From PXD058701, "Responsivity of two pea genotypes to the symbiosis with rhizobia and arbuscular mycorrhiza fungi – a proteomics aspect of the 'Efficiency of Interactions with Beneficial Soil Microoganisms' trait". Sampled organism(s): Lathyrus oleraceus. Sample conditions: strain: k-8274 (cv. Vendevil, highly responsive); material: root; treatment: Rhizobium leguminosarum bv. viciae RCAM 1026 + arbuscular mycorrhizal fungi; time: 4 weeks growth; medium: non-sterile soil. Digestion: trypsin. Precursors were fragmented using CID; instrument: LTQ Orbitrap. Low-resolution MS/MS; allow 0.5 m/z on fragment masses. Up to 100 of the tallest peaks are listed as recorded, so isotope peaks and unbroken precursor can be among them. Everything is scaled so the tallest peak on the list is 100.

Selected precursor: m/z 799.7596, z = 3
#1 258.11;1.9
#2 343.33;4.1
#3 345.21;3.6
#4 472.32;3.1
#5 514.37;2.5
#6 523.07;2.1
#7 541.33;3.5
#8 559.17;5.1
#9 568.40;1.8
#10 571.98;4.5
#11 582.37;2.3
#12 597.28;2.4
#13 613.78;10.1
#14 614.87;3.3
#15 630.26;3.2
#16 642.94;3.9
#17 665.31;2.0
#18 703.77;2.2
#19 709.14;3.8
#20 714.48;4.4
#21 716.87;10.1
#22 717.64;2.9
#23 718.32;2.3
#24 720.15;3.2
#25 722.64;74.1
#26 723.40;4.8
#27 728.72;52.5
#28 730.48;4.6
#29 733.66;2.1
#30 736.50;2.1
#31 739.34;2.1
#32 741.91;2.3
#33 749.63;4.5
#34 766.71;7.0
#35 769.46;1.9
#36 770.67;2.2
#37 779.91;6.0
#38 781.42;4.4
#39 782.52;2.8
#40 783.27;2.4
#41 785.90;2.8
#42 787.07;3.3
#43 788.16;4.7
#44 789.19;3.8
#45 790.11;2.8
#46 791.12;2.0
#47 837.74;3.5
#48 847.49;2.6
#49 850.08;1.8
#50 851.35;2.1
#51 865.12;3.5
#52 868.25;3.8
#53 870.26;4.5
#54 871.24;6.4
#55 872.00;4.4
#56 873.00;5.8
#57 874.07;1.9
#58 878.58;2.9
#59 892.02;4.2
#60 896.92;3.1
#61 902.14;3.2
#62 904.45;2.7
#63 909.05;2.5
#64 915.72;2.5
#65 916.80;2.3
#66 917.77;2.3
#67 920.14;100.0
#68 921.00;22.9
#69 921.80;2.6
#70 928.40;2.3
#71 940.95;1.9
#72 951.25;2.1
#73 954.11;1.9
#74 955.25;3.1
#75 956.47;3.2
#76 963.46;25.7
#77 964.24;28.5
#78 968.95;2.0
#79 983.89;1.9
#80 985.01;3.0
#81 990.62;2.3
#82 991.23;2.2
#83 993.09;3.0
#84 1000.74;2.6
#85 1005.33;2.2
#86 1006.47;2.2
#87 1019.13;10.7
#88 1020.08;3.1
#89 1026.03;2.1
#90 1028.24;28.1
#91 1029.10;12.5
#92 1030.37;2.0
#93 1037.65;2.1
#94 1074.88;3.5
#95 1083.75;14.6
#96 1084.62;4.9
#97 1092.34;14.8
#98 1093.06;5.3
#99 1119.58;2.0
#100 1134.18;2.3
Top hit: TIQESPFPANLMLALGHSMLVK
Certainty: highly likely
PTMs: none | Chemical formula: C108H177N27O30S2 | Precursor mass error: -1.1 ppm | Share of listed intensity explained: 37% | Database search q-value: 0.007 | Protein: Phenylcoumaran benzylic ether reductase Betv6 (KIW84_024590, A0A9D5BCX8) | Protein positions: 251-272 | Measured neutral mass: 2396.257 Da | Residues whose order the peaks leave open: T1-I2, P6-K22
Fragment matches: y17(2+) 920.14, y20(3+) 728.72, y19(2+) 1028.24, y18(2+) 963.46, y20(2+) 1092.34, y19-H2O(2+) 1019.13, y17(3+) 613.78, b3 343.33